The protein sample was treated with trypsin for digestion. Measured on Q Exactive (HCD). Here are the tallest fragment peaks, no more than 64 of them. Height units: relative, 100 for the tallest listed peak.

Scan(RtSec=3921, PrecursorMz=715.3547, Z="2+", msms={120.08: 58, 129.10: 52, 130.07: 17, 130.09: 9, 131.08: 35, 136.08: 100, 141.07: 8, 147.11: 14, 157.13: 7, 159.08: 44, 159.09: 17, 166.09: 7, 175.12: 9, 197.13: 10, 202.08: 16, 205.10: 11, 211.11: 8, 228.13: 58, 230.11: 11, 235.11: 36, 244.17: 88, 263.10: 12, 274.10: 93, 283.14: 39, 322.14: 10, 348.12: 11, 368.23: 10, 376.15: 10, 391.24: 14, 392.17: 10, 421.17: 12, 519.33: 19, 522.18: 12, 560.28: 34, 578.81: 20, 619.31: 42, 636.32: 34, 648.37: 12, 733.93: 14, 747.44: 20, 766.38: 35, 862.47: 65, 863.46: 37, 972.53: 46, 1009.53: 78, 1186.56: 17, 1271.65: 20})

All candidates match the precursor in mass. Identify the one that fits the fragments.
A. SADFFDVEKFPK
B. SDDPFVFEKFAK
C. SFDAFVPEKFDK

The answer is SADFFDVEKFPK, option A. Matched b and y ions per candidate: 15 for A, 1 for B and 5 for C.

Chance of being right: 99%
Ion assignments:
* 120.08 = imm F
* 129.10 = y1-18
* 130.09 = y1-17
* 131.08 = a2
* 141.07 = b2-18
* 147.11 = y1
* 159.08 = b2
* 235.11 = int. DF-28
* 244.17 = y2
* 263.10 = int. DF
* 274.10 = b3
* 391.24 = y3
* 421.17 = b4
* 519.33 = y4
* 578.81 = y9^2+
* 636.32 = y10^2+
* 648.37 = y5
* 747.44 = y6
* 862.47 = y7
* 1009.53 = y8
* 1186.56 = b10
* 1271.65 = y10